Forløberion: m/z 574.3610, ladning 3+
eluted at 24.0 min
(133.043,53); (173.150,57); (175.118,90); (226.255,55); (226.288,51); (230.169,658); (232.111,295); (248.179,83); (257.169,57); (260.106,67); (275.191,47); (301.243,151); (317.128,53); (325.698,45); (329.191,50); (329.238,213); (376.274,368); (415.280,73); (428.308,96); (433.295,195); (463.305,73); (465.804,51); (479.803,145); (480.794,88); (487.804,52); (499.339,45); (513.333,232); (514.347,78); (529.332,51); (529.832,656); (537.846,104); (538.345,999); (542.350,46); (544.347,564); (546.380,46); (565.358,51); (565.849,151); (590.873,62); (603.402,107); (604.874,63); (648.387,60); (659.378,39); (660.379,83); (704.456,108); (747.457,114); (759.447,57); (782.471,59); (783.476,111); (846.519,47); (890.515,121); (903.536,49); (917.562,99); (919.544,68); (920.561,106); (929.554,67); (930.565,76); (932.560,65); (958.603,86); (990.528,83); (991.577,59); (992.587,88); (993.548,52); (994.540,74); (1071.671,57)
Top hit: (+229.16)-K(+229.16)LEELHHK(+229.16)
Estimated probability: 90%
Molecular formula: C70[13C]12H136N17[15N]3O19
Calculated monoisotopic mass: 1720.0604 Da
Precursor error: +0.4 ppm
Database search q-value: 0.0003
From protein: Serine/threonine-protein kinase N2 (PKN2, Q16513)
Location: 92-99
Measured neutral mass: 1720.061 Da
Stretches of unproven order: K1-E3
Assigned peaks:
ion	m/z
intact tag	230.169
y2(2+)	257.169
y3(2+)	325.698
y1	376.274
b3(2+)	415.280
b4(2+)	479.803
y2	513.333
b6(2+)	604.874
b4	958.603
b5	1071.671

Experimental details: Sample organism: Homo sapiens. Recorded for this sample: strain: SaOS-2; material: osteosarcoma cells; tmt mix: MST4 overexpression and empty vector control, three replicates each. The proteins were cleaved with trypsin. MS instrument: Orbitrap Fusion | fragmentation: HCD.